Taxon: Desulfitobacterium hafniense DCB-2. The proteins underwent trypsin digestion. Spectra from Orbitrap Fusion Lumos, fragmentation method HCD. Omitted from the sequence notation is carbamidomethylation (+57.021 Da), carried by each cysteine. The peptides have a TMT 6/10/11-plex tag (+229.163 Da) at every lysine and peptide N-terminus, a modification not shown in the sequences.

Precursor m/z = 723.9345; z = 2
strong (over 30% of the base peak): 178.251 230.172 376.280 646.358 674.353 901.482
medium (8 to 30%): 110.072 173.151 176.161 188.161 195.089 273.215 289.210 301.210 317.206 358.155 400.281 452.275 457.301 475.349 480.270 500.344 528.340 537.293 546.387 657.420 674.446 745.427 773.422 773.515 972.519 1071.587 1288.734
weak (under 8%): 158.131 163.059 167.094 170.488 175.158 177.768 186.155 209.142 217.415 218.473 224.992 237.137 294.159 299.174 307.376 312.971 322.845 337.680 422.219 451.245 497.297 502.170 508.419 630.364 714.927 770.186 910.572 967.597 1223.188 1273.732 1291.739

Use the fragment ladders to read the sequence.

Converting the precursor at m/z 723.9345 (2+) to neutral mass gives 1445.854 Da.

The y ladder begins at 19.018 (water plus a proton) and is read from the C-terminus:
y1 376.280: +357.262 = K(+229.16)
y2 475.349: +99.069 = V
y3 546.387: +71.038 = A
y4 674.446: +128.059 = Q
y5 773.515: +99.069 = V
y6 910.572: +137.057 = H
y7 967.597: +57.025 = G
From the end of the y ladder to the whole peptide (MH+): 479.26 = a gap that fits S + Y, after taking off the terminal +229.16 (order open)

The b-ion series, read from the N-terminus, with a start of 1.007 (one proton):
b1 317.206: +316.199 = S with the terminal +229.16
b2 480.270: +163.064 = Y
b3 537.293: +57.023 = G
b4 674.353: +137.060 = H
b5 773.422: +99.069 = V
b6 901.482: +128.060 = Q
b7 972.519: +71.037 = A
b8 1071.587: +99.068 = V
Between the last b ion and the whole peptide (MH+ - H2O): 357.26 = K(+229.16)

SYGHVQAVK is the matched peptide, and its calculated mass is 1445.840 Da.

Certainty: near certain
Assignments: 110.072 immonium H, 167.094 int GH-CO, 195.089 int GH, 209.142 int HV-CO, 230.172 intact tag, 237.137 int HV, 289.210 a1, 294.159 int GHV, 299.174 int VQA, 317.206 b1, 337.680 b4++, 358.155 int YGH, 376.280 y1, 422.219 int GHVQ, 451.245 b6++, 452.275 a2, 475.349 y2, 480.270 b2, 537.293 b3, 546.387 y3, 646.358 a4, 657.420 y4-NH3, 674.353 b4, 674.446 y4, 714.927 precursor-H2O++, 745.427 a5, 773.422 b5, 773.515 y5, 901.482 b6, 910.572 y6, 967.597 y7, 972.519 b7, 1071.587 b8